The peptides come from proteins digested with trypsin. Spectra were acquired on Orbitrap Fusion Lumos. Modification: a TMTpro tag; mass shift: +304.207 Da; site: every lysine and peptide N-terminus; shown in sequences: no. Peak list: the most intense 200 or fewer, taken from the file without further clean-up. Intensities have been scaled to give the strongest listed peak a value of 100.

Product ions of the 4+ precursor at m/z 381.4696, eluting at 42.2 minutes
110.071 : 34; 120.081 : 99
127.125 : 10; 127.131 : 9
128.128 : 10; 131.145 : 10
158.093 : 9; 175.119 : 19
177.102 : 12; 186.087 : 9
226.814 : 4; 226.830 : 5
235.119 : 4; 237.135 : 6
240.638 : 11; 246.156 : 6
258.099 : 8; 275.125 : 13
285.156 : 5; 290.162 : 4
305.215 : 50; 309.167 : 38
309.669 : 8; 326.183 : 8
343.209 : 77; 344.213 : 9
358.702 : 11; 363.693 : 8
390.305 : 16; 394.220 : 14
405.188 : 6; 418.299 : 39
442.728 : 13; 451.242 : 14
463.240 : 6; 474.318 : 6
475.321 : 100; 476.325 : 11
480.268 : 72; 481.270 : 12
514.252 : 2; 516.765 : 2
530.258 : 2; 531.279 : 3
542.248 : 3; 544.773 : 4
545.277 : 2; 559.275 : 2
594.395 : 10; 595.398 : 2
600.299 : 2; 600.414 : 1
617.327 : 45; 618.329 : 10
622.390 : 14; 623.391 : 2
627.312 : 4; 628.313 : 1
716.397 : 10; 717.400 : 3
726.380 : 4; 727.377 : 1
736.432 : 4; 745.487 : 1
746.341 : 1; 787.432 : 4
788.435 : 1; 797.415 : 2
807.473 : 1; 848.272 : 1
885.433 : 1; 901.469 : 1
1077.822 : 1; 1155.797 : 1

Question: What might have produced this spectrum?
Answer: LGFNAVHHPAR, very high

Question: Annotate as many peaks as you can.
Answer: {"110.071": "immonium H", "120.081": "immonium F", "127.125": "reporter ion", "127.131": "reporter ion", "128.128": "reporter ion", "131.145": "reporter ion", "158.093": "y1-NH3", "175.119": "y1", "186.087": "internal-NA", "235.119": "internal-HP", "237.135": "internal-VH", "240.638": "y4^2+", "246.156": "y2", "275.125": "internal-HH", "285.156": "internal-NAV", "305.215": "tag ion", "309.167": "y5^2+", "309.669": "y5^2+ M+1", "326.183": "y3-NH3", "343.209": "y3", "344.213": "y3 M+1", "358.702": "y6^2+", "390.305": "a1", "394.220": "y7^2+", "418.299": "b1", "442.728": "y8-NH3^2+", "451.242": "y8^2+", "463.240": "y4-NH3", "475.321": "b2", "476.325": "b2 M+1", "480.268": "y4", "481.270": "y4 M+1", "544.773": "y10-NH3^2+", "545.277": "y10-NH3^2+ M+1", "594.395": "a3", "595.398": "a3 M+1", "600.299": "y5-NH3", "617.327": "y5", "618.329": "y5 M+1", "622.390": "b3", "623.391": "b3 M+1", "716.397": "y6", "717.400": "y6 M+1", "736.432": "b4", "787.432": "y7", "788.435": "y7 M+1", "807.473": "b5", "901.469": "y8"}

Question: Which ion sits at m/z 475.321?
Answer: The peak at m/z 475.321 is assigned to b2, which represents the first 2 residues (LG), charge 1+.

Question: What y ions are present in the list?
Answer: y1, y2, y3, y4, y5, y6, y7 and y8.